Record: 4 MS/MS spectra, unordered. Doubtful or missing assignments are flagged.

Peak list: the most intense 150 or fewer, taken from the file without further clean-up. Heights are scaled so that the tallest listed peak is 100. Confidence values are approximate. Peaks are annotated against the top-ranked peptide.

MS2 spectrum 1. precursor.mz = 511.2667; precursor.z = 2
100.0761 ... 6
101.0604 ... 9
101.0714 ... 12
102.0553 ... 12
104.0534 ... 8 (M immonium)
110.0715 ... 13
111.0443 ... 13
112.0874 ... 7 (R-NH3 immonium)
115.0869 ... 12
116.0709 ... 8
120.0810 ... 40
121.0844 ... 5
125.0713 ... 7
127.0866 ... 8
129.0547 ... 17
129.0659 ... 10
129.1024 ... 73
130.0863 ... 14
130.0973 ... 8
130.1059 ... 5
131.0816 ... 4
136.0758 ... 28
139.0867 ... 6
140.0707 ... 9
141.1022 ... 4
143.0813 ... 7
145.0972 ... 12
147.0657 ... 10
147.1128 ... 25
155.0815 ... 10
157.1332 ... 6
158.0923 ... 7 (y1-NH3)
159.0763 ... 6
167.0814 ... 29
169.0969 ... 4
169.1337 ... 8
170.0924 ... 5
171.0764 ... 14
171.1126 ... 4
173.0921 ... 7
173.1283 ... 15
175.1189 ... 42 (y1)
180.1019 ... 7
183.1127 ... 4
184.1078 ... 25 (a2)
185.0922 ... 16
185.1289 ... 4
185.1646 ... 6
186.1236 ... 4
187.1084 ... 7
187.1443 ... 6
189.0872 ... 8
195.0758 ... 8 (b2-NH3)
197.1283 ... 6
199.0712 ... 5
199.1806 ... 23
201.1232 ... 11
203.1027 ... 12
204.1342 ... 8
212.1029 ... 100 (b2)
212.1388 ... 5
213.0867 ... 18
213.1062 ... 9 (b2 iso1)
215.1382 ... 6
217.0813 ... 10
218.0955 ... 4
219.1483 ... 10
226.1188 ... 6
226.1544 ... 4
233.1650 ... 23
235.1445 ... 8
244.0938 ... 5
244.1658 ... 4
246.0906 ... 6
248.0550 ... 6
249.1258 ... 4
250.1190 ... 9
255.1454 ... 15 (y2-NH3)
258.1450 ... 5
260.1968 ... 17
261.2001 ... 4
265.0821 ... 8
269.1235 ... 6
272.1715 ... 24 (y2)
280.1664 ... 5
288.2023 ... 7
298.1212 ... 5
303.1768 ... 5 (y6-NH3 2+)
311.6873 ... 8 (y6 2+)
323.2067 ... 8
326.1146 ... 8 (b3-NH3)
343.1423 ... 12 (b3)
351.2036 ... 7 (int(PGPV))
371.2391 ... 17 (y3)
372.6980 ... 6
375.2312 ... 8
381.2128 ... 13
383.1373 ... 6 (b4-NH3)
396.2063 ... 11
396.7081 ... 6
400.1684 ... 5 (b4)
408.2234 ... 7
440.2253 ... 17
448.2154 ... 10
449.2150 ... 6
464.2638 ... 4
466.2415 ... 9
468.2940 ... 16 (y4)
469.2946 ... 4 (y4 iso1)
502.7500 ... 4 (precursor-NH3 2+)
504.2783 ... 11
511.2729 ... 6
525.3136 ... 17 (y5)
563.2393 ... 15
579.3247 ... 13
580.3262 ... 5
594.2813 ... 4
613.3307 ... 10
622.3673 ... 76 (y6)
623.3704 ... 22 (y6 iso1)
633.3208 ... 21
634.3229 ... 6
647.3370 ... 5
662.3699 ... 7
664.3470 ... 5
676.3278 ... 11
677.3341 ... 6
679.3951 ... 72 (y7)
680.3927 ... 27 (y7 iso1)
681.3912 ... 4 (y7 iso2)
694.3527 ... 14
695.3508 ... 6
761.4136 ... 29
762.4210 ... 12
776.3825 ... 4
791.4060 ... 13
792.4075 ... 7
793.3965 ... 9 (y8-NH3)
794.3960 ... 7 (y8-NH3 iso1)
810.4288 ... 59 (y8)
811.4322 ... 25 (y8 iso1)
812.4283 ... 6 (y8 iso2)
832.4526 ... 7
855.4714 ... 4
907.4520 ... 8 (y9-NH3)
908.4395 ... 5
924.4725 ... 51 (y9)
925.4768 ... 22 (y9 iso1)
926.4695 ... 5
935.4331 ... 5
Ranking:
* PNMGPGPVPR [high, 99%]
Mods: none; Elemental formula: C44H72N14O12S; Error: +1.3 ppm; Share of listed intensity explained: 39%; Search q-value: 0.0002; Protein: Proteasome inhibitor PI31 subunit (PI31, Q9V637); Position in protein: 228-237; Organism: Drosophila melanogaster

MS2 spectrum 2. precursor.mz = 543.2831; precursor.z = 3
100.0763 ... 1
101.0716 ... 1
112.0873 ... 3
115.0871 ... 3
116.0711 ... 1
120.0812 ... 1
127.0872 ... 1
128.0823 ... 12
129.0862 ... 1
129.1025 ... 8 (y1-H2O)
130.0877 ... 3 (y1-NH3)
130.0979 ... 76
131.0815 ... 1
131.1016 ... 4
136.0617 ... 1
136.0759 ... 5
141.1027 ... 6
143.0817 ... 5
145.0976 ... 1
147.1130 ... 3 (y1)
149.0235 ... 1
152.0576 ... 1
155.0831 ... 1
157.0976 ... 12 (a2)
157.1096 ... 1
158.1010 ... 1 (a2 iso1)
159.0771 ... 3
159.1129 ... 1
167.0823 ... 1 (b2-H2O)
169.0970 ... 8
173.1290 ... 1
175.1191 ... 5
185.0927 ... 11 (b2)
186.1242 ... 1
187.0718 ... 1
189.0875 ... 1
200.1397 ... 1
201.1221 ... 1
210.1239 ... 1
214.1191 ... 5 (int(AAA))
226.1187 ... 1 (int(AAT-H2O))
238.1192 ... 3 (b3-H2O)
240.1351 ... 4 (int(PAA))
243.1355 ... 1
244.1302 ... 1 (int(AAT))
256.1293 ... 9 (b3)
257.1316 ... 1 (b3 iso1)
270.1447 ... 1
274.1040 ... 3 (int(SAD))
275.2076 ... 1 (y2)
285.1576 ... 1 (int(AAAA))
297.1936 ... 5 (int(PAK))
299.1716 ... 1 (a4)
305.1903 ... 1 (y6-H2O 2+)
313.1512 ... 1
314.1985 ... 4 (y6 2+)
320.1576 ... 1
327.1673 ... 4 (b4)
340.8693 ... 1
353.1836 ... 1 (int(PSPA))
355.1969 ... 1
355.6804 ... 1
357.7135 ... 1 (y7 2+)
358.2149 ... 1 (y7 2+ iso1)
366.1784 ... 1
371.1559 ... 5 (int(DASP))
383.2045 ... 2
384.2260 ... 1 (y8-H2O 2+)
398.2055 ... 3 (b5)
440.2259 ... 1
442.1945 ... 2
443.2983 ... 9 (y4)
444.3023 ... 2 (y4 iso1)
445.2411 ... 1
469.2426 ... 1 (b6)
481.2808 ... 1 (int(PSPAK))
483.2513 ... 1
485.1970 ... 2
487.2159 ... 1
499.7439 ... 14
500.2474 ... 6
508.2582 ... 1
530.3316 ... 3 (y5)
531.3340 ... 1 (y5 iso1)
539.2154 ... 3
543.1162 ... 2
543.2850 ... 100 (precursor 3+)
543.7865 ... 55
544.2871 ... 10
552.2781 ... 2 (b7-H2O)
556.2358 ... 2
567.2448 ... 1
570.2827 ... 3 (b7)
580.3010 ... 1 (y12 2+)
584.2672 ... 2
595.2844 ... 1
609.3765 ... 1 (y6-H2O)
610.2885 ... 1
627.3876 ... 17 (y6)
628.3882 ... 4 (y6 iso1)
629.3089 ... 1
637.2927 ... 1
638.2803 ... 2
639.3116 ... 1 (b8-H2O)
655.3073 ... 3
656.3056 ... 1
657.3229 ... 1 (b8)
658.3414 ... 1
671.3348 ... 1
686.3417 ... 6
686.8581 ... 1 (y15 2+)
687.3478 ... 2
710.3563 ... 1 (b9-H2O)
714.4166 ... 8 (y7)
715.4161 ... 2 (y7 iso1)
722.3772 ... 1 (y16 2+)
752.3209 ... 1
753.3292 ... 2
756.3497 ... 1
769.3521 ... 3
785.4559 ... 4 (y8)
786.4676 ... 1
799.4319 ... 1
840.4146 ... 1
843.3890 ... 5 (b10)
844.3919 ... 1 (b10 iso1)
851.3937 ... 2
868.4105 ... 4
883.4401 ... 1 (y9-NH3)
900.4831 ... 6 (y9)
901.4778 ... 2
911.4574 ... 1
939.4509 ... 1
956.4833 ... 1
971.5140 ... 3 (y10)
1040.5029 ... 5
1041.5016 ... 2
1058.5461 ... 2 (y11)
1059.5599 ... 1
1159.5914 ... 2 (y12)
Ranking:
* SPAAAATSADASPSPAKK [high, 99%]
Mods: none; Elemental formula: C68H114N20O26; Error: +3.8 ppm; Share of listed intensity explained: 47%; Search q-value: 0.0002

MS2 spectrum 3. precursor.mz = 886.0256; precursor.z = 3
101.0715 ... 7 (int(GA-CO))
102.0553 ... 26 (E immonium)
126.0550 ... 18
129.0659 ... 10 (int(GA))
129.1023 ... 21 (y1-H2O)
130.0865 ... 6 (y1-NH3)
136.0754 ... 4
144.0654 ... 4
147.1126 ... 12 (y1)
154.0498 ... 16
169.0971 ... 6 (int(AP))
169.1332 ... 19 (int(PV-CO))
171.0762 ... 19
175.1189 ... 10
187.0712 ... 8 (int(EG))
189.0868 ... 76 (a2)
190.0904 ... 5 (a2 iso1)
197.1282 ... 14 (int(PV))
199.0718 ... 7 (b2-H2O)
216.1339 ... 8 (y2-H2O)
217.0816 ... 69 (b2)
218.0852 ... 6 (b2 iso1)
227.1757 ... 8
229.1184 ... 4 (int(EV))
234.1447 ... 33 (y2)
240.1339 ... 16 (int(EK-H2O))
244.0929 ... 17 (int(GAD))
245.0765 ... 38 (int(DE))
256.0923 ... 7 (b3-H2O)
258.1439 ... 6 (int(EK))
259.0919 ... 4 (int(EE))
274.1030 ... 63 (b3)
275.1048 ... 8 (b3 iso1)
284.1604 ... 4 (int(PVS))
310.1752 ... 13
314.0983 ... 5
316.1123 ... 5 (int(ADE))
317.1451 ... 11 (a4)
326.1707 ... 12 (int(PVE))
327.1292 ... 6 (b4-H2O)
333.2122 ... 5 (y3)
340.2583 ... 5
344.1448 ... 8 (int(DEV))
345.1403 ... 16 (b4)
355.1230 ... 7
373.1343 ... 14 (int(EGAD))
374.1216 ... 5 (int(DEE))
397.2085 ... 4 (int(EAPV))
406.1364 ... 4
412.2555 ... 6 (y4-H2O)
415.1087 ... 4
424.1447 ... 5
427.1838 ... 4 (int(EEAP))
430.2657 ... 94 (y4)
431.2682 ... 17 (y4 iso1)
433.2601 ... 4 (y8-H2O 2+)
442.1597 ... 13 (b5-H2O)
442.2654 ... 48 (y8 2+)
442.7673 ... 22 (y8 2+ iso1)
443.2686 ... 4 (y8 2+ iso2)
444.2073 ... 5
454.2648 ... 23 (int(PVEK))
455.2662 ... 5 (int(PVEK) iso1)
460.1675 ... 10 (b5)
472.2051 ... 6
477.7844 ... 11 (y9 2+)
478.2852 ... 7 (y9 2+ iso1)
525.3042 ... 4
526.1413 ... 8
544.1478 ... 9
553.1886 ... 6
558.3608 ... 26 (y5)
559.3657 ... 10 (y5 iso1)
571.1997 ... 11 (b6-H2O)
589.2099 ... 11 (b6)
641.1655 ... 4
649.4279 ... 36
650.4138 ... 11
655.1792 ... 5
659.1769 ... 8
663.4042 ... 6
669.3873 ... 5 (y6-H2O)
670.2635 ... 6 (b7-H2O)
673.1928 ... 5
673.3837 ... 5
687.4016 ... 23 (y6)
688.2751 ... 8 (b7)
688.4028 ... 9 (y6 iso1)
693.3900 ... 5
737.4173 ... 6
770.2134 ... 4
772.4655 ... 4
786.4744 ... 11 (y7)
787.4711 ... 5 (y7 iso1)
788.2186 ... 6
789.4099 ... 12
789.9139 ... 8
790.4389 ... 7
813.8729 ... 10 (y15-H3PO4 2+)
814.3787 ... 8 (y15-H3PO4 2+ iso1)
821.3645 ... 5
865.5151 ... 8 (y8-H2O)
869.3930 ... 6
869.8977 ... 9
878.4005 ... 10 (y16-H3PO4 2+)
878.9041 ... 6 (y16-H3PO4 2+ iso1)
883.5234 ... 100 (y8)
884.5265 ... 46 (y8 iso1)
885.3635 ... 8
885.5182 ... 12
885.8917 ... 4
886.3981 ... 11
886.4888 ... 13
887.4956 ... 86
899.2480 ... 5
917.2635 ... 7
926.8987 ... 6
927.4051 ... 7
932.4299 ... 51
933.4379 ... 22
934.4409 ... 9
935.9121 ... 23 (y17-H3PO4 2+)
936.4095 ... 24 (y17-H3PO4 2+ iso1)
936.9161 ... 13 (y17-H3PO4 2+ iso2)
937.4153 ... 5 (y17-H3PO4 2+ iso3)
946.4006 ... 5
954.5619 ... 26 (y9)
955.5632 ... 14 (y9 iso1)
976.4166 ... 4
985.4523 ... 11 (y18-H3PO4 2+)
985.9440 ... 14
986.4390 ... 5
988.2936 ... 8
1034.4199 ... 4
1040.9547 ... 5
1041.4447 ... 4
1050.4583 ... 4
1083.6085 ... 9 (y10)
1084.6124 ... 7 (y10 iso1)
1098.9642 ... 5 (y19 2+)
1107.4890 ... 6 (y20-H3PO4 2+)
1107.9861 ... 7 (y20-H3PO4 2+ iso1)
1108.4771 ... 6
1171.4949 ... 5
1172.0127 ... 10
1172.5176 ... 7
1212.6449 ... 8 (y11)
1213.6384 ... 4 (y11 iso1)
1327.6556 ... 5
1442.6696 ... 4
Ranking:
* SEGADEVDES(ph)DDDEEAPVEKPVSK [fairly high, 95%]
Mods: phosphorylation on S10; Elemental formula: C104H163N26O53P; Error: -1.8 ppm; Share of listed intensity explained: 67%; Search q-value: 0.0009; Protein: DNA-binding protein modulo (mod, P13469); Position in protein: 120-143; Organism: Drosophila melanogaster

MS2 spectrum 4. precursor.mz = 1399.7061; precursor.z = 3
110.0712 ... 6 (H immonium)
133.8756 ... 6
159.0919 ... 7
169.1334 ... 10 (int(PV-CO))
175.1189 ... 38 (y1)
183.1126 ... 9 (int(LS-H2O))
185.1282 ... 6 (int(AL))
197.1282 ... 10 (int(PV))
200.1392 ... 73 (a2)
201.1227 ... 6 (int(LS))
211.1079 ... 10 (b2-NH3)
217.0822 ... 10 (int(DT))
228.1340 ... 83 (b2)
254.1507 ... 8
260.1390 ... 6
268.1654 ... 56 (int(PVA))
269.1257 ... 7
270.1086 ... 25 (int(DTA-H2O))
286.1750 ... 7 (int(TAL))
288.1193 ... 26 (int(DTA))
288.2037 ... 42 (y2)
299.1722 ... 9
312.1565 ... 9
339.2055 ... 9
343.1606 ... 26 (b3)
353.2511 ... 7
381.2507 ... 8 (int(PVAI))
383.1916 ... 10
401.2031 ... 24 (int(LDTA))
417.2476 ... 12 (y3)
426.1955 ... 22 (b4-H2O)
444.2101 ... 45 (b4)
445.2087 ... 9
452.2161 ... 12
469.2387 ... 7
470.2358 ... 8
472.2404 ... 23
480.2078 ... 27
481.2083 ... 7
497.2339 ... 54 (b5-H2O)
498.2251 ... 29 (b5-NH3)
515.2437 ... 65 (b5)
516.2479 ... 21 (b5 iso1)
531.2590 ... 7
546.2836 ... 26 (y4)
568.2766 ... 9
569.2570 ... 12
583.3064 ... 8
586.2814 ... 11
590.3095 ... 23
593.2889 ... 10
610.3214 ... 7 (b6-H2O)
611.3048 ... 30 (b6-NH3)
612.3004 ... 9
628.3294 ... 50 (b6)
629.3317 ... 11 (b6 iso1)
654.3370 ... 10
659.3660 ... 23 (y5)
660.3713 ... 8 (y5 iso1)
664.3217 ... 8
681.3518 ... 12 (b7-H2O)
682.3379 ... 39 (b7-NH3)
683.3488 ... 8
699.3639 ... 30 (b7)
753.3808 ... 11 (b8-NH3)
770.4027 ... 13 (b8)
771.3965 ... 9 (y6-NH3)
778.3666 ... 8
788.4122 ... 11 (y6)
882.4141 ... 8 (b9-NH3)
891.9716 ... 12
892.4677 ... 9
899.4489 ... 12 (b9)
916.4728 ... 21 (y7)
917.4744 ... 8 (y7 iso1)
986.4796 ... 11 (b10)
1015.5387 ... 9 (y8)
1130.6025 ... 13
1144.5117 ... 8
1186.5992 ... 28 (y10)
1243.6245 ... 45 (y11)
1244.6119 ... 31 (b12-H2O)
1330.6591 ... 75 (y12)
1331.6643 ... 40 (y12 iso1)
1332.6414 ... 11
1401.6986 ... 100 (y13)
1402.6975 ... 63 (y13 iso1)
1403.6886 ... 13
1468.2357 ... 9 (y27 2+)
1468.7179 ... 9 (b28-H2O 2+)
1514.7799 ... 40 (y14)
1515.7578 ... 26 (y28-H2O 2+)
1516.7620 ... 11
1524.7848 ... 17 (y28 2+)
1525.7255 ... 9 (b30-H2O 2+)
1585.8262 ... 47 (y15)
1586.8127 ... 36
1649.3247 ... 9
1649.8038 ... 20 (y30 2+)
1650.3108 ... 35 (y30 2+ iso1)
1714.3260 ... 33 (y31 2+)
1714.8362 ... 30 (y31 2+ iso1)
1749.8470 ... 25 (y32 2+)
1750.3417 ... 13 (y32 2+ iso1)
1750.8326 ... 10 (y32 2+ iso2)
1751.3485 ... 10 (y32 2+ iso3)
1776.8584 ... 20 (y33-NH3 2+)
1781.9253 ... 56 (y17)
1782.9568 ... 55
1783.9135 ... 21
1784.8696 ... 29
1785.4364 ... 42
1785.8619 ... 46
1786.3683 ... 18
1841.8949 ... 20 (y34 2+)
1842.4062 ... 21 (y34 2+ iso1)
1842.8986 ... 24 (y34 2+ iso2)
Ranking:
* NLDTALAAESYLTQ(deam)ELEHLSSQPVAIASGGNVQELEELR [very low, 35%]
* NLDTALAAESYLTQELEHLSSQ(deam)PVAIASGGNVQELEELR [very low, 35%]
* NLDTALAAESYLTQELEHLSSQPVAIASGGNVQELEELR as its M+1 isotope [very low, 15%]
Protein: IP13307p (CG15415, Q4V527); Position in protein: 56-94; Organism: Drosophila melanogaster

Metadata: Taxon: Drosophila melanogaster. Proteolysis: trypsin. Measured on Q Exactive (HCD).